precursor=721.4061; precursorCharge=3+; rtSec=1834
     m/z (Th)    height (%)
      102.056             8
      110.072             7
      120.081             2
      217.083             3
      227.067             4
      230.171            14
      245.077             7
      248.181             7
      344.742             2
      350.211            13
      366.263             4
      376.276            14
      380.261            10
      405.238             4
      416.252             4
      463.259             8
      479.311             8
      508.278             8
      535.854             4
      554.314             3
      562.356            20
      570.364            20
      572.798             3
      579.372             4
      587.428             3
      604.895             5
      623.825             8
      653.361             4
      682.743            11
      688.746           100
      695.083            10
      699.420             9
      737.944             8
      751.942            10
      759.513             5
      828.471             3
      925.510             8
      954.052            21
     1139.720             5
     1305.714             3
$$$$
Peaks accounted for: 102.056 = immonium E; 110.072 = immonium H; 230.171 = intact tag; 344.742 = b2^2; 350.211 = y3^2; 376.276 = y1; 380.261 = b3^2; 463.259 = y5^2; 479.311 = b5^2; 535.854 = b6^2; 554.314 = y7-98^2; 562.356 = y2; 570.364 = b7-98^2; 587.428 = b1; 653.361 = y9-98^2; 688.746 = precursor-98^3; 699.420 = y3; 751.942 = b10-98^2; 759.513 = b3; 925.510 = y5; 1139.720 = b7-98; 1305.714 = y9-98
ID: (+229.16)-K(+229.16)TAPTLS(+79.97)PEHWK(+229.16)
Match confidence: 0.99
Formula: C88[13C]12H160N20[15N]3O27P | Precursor mass error: +2.7 ppm | Bonds covered: 9 of 11 | Species: Homo sapiens | Measured neutral mass: 2161.196 Da

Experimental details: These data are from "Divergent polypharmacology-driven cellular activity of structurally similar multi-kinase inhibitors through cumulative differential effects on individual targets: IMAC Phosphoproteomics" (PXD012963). The origin of the sample is Homo sapiens. The protease here was trypsin. The mass spectrometer was Q Exactive.